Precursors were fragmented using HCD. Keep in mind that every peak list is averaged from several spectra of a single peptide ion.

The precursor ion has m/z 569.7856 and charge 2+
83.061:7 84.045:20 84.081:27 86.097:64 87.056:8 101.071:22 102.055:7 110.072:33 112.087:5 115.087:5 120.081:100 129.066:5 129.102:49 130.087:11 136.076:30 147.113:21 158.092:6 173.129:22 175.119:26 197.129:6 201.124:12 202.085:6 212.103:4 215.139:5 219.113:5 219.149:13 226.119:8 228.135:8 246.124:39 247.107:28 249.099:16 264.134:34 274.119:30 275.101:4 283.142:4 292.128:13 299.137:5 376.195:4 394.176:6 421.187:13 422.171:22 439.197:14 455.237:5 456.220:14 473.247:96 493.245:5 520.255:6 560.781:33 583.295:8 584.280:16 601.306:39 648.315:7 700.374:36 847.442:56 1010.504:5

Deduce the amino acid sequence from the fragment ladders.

Given a precursor m/z of 569.7856 and a charge of 2+, the neutral mass equals 1137.557 Da.

y series (read from the C-terminus; start 19.018, water plus a proton):
y1 175.119: +156.101 = R
y3 376.195: +201.076 = a gap that may be N + S (this step gives no order)
y4 473.247: +97.052 = P
y5 601.306: +128.059 = Q
y6 700.374: +99.068 = V
y7 847.442: +147.068 = F
y8 1010.504: +163.062 = Y
Difference between MH+ and the last y ion: 128.06 = Q

Beginning at a proton (1.007), read the b ions from the N-terminus:
b2 292.128: +291.121 = a gap that may be Q + Y (this step gives no order)
b3 439.197: +147.069 = F

These singly charged ions give only part of the sequence: QYFVQP[201.076]R.

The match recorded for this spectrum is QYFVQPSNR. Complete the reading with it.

201.076: SN, 201.075 by calculation
Total: 1137.557 Da calculated, 1137.557 Da from the precursor.

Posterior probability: 99%
Annotation:
- 84.05: Q-NH3 immonium
- 87.06: N immonium
- 101.07: a1
- 112.09: R-NH3 immonium
- 120.08: F immonium
- 136.08: Y immonium
- 158.09: y1-NH3
- 175.12: y1
- 202.09: internal SN
- 226.12: internal QP
- 228.14: internal VQ
- 264.13: a2
- 274.12: b2-H2O
- 275.10: b2-NH3
- 292.13: b2
- 299.14: internal PSN
- 376.20: y3
- 421.19: b3-H2O
- 422.17: b3-NH3
- 439.20: b3
- 455.24: y4-H2O
- 456.22: y4-NH3
- 473.25: y4
- 520.26: b4-H2O
- 560.78: p-H2O^2
- 583.30: y5-H2O
- 584.28: y5-NH3
- 601.31: y5
- 648.32: b5-H2O
- 700.37: y6
- 847.44: y7
- 1010.50: y8